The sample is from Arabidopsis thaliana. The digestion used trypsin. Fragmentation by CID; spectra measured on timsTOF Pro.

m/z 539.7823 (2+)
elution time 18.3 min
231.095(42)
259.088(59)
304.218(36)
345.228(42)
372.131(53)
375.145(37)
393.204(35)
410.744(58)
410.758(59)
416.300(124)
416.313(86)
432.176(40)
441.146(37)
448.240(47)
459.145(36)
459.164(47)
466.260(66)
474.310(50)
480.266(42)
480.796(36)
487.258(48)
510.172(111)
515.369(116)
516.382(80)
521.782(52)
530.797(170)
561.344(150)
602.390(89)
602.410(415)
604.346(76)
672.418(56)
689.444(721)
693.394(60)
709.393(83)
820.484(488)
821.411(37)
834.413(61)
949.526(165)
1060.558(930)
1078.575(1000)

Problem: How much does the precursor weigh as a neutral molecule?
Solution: With 1.00728 as the proton mass, (m/z − 1.00728) × 2 = 1077.550 Da.

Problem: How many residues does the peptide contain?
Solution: It has 9 residues.

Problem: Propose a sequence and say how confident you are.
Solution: EEMSSVLRK
Reliability: 99%

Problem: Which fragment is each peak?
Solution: 416.300 (y3); 515.369 (y4); 602.390 (y5); 689.444 (y6); 345.228 (y6++); 820.484 (y7); 410.744 (y7++); 949.526 (y8); 259.088 (b2); 672.418 (y6-NH3); 466.260 (y8-H2O++); 372.131 (b3-H2O); 459.164 (b4-H2O); 231.095 (a2)

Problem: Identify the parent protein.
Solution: Large ribosomal subunit protein eL36z (RPL36A, O80929), residues 91 to 99 (shared; other genes: 5).